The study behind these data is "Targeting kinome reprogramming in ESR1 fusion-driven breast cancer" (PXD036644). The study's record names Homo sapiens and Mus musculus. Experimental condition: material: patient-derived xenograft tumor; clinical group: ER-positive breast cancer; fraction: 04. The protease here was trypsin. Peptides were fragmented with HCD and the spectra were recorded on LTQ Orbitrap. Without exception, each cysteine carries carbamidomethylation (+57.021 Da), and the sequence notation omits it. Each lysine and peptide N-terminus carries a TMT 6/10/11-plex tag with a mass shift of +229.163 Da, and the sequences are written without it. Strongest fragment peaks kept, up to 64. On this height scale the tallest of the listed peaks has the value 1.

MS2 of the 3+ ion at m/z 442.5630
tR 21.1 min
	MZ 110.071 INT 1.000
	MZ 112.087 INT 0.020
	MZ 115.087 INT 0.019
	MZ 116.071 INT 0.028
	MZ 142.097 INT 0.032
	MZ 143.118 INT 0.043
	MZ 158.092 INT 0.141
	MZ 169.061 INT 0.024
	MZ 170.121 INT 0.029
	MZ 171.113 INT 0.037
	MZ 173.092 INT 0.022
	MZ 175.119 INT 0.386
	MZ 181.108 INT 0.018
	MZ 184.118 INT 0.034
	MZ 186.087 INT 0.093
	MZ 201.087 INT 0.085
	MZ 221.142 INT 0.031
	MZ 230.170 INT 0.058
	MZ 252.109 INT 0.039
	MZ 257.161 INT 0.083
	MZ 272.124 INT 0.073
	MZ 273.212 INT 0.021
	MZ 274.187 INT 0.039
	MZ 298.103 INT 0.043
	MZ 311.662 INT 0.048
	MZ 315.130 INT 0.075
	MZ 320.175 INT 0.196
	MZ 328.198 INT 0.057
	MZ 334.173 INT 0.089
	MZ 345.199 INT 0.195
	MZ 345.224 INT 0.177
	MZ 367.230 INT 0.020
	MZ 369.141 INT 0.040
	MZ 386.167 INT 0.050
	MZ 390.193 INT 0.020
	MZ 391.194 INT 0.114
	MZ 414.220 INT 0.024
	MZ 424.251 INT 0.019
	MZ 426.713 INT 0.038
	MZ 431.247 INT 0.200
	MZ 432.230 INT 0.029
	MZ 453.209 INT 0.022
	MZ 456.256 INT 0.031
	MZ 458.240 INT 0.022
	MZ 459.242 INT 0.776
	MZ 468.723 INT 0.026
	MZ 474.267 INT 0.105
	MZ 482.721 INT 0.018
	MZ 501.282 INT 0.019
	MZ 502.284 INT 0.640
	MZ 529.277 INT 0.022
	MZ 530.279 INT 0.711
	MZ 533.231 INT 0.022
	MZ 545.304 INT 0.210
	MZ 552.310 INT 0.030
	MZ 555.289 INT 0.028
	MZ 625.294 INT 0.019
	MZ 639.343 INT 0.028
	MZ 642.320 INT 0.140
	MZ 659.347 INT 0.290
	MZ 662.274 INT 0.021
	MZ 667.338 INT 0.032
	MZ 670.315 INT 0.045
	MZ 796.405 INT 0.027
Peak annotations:
| m/z | ion |
|---|---|
| 110.071 | immonium H |
| 459.242 | b2 |
| 530.279 | b3 |
| 502.284 | a3 |
| 175.119 | y1 |
| 659.347 | y6 |
| 545.304 | y5 |
| 431.247 | a2 |
| 345.199 | b1 |
| 345.224 | y3 |
| 158.092 | y1-NH3 |
| 642.320 | y6-NH3 |
| 391.194 | b5(2+) |
| 474.267 | y4 |
| 186.087 | internal NA |
| 334.173 | b4(2+) |
| 201.087 | internal AE |
| 257.161 | y2-NH3 |
| 315.130 | internal NAE |
| 272.124 | internal AEA |
| 230.170 | whole tag |
| 328.198 | y3-NH3 |
| 386.167 | internal NAEA |
| 143.118 | internal AV-CO |
| 252.109 | internal HN |
| 274.187 | y2 |
| 426.713 | b6(2+) |
| 171.113 | internal AV |
| 667.338 | b4 |
| 456.256 | y4-H2O |
| 639.343 | a4 |
| 796.405 | y7 |
| 173.092 | internal AE-CO |
| 390.193 | y7-NH3(2+) |
| 112.087 | immonium R-NH3 |
| 482.721 | b7-NH3(2+) |
Interpretation: DNAHNAEAVR (prob. 99%)
Theoretical neutral mass: 1324.6687 Da | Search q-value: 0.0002 | Protein match: Collagen alpha-1(VII) chain (Col7a1, Q63870) | Residues: 1065-1074 | Species: Mus musculus | Observed mass: 1324.667 Da